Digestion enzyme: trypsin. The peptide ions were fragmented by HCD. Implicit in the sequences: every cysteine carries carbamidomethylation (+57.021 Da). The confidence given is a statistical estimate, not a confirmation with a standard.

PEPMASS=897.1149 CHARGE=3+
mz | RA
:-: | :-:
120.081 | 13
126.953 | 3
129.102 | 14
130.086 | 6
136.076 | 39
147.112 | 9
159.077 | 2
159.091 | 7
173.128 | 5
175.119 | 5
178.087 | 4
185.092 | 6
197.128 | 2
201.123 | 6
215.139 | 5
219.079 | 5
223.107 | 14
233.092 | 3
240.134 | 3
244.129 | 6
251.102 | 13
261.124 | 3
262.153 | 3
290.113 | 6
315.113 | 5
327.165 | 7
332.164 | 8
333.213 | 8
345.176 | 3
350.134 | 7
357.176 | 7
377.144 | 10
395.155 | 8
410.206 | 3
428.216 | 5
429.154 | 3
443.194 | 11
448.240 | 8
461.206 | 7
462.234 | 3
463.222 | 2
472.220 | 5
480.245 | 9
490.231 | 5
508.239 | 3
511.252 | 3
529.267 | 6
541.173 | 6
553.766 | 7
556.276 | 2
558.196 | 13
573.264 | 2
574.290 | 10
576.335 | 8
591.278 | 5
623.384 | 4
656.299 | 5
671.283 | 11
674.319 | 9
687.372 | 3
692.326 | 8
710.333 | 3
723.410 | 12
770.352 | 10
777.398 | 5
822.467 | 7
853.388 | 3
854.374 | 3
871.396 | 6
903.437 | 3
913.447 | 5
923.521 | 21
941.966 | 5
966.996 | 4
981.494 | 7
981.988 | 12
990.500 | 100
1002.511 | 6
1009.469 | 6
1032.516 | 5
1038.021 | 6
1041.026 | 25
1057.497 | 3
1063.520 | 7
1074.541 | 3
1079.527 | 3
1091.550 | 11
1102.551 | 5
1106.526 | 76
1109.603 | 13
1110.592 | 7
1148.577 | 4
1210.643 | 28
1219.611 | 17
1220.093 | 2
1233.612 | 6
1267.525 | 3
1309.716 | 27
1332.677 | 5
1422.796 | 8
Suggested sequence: YSGSLTTPGCNEIVTWTVFKDSVK (confidence 99%)
Elemental formula: C120H185N29O39S | Mass error: +4.6 ppm | Bond coverage: 18 of 23 | Residues the ladder does not order: Y1-S2, G3-S4, C10-E12, S22-V23
Marked peaks:
990.50: y17++
136.08: imm. Y
1210.64: y10
1309.72: y11
1041.03: y18++
923.52: y8
223.11: a2
129.10: y1-H2O
251.10: b2
120.08: imm. F
558.20: PGCNE internal
1109.60: y9
981.99: y17-NH3++
723.41: y6
1091.55: y19++
671.28: PGCNEI internal
377.14: b4-H2O
480.25: a5
147.11: y1
692.33: b7-H2O
1422.80: y12
576.34: y5
448.24: y4
333.21: y3
395.16: b4
981.49: y17-H2O++
822.47: y7
357.18: NEI internal
159.09: imm. W
290.11: b3-H2O
244.13: KD internal
130.09: y1-NH3
201.12: SL internal
490.23: b5-H2O
941.97: y16++
215.14: LT internal
315.11: PGC internal
913.45: y15++
1032.52: y18-NH3++
591.28: b6-H2O
173.13: SL-CO internal
429.15: PGCN internal
345.18: SGSL internal
508.24: b5
710.33: b7
1267.53: b12
233.09: b2-H2O
1220.09: y22++
197.13: LT-H2O internal